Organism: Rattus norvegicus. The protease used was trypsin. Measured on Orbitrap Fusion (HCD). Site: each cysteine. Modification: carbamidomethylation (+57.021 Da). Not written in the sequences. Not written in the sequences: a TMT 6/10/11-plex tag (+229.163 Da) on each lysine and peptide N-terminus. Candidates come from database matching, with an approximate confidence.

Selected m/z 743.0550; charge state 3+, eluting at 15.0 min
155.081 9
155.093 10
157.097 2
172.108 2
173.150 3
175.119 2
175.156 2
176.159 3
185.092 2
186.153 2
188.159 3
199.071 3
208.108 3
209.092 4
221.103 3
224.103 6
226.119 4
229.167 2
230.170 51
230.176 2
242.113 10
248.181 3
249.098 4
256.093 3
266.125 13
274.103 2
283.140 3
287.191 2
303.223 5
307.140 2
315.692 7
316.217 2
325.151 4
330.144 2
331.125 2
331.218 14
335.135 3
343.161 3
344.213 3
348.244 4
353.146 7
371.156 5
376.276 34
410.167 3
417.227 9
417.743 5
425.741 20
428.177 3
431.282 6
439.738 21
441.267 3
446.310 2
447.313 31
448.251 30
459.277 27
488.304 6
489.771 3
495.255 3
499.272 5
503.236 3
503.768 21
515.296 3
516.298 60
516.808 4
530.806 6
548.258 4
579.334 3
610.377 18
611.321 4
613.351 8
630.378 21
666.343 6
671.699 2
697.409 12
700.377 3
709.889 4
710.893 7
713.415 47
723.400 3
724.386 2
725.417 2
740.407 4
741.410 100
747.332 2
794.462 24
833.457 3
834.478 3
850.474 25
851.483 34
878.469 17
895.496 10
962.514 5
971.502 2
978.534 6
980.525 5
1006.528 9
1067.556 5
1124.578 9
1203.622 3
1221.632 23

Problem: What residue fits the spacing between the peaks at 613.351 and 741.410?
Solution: The observed gap, 128.059, agrees with the residue mass of glutamine (Q), 128.059.

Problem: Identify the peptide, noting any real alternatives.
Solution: TQGPQHQPGSEGPSYAK
Posterior probability: 99%

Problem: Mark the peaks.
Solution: 376.276 (y1), 447.313 (y2), 610.377 (y3), 697.409 (y4), 794.462 (y5), 851.483 (y6), 980.525 (y7), 1067.556 (y8), 1124.578 (y9), 1221.632 (y10), 611.321 (y10++), 331.218 (b1), 459.277 (b2), 516.298 (b3), 613.351 (b4), 741.410 (b5), 878.469 (b6), 439.738 (b6++), 1006.528 (b7), 503.768 (b7++), 962.514 (y7-H2O), 1203.622 (y10-H2O), 666.343 (y11-H2O++), 441.267 (b2-H2O), 499.272 (b3-NH3), 723.400 (b5-H2O), 724.386 (b5-NH3), 495.255 (b7-NH3++), 303.223 (a1), 431.282 (a2), 488.304 (a3), 713.415 (a5), 850.474 (a6), 978.534 (a7), 155.081 (int. GP), 157.097 (int. PS-CO), 185.092 (int. PS), 224.103 (int. PGS-H2O), 226.119 (int. PQ), 242.113 (int. PGS), 256.093 (int. GSE-H2O), 266.125 (int. QH), 274.103 (int. GSE), 283.140 (int. QGP), 331.125 (int. GSEG), 371.156 (int. PGSE), 428.177 (int. PGSEG), 230.170 (cleaved tag)